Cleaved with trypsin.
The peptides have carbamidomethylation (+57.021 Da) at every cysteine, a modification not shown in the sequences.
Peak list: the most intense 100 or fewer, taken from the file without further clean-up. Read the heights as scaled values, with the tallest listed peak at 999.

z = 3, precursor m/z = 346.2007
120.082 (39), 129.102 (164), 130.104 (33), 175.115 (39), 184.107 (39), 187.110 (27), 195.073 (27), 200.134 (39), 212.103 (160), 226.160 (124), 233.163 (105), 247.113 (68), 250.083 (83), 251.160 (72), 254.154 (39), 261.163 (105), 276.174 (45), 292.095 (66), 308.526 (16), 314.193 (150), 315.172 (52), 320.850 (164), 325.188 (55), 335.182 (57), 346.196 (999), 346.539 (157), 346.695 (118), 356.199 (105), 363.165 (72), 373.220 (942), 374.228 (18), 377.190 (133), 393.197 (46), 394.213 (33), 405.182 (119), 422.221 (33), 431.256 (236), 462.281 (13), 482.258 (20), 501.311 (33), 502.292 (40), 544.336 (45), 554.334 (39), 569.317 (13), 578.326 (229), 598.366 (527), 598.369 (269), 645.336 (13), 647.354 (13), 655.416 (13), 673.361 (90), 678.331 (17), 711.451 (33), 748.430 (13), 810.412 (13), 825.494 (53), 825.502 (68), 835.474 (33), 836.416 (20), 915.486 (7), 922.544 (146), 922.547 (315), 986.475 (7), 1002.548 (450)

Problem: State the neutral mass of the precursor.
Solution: 1035.580 Da. Working: subtract the proton mass 1.00728 from the m/z, then multiply by 3.

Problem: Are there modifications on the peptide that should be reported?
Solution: The answer is no.

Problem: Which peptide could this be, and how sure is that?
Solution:
1. NPNIPKPTR - secure, 99%

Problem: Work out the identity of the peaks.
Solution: y3+ 373.22, y5+ 598.37, y8+ 922.55, b2+ 212.10, y4++ 251.16, internal PNI 325.19, y7+ 825.49, a2+ 184.11, y4+ 501.31, y6+ 711.45, b2-NH3+ 195.07, b6-NH3+ 647.35